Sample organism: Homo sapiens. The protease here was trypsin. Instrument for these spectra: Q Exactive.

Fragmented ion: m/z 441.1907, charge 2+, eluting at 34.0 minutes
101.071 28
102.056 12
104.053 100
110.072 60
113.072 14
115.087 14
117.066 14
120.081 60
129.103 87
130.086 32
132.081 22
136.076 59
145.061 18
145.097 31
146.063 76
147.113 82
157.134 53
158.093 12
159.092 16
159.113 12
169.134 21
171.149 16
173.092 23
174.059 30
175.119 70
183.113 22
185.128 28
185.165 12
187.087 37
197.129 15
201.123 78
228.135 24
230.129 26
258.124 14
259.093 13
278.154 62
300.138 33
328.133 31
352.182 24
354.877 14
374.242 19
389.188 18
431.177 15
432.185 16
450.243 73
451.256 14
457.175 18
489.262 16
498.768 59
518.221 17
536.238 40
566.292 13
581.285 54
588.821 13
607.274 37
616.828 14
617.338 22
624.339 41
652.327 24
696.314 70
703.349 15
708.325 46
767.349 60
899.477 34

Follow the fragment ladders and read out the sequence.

A neutral mass of 880.367 Da follows from the precursor at m/z 441.1907 with charge 2+.

The y ladder begins at 19.018 (water plus a proton) and is read from the C-terminus:
y1 147.113: +128.095 = K
y2 278.154: +131.041 = M
y4 536.238: +258.084 = possibly E + E
y5 607.274: +71.036 = A
y6 708.325: +101.051 = T
Step from the last y ion to MH+: 173.05 = M with the terminal +42.01

Reading, N- to C-terminus: [Acetyl]-MTA<258.084>MK (unresolved stretches are given as masses).

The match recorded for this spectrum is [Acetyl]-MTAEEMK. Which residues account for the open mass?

258.084 Da is EE, whose residues add up to 258.085.
Total: 880.367 Da calculated, 880.367 Da from the precursor.

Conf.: very high, 99%
Fragment assignments: immonium E at 102.06; immonium M at 104.05; y1-H2O at 129.10; y1-NH3 at 130.09; a1 at 146.06; y1 at 147.11; b1 at 174.06; y2 at 278.15; b3-H2O at 328.13; y3-H2O at 389.19; int TAEE at 431.18; precursor-H2O²⁺ at 432.19; b4-H2O at 457.18; y4 at 536.24; y5 at 607.27; y6 at 708.33